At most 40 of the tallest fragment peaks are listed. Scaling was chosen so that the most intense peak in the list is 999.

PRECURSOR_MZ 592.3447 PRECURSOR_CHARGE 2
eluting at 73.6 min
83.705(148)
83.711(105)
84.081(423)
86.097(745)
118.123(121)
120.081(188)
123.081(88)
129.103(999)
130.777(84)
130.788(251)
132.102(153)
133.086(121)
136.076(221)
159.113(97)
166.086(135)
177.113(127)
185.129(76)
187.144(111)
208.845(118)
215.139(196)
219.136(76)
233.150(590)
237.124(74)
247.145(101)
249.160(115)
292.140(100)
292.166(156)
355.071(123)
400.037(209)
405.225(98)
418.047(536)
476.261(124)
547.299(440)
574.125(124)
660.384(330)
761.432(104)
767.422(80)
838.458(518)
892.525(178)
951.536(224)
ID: KYPGHLAAITL (near certain, 99%)
PTMs: none
Elemental formula: C56H90N14O14
Calculated monoisotopic mass: 1182.6761 Da
Intensity explained: 48%
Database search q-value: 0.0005
Organism: Homo sapiens
Fragment annotation: imm L/I at 86.10, y2 at 233.15, b8 at 838.46, internal PGHLAA at 547.30, imm K-NH3 at 84.08, b9 at 951.54, imm Y at 136.08, y2-H2O at 215.14, y9 at 892.53, b2 at 292.17, y1 at 132.10, internal PGHLA at 476.26, internal PGH at 292.14, internal PGHL at 405.23, b7 at 767.42

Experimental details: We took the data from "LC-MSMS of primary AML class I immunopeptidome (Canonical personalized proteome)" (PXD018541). Source species: Homo sapiens. Experimental condition: material: leukemic blasts; clinical group: acute myeloid leukemia; extract: MHC class I peptides. Sample preparation did not include digestion with a protease. MS used: Q Exactive HF.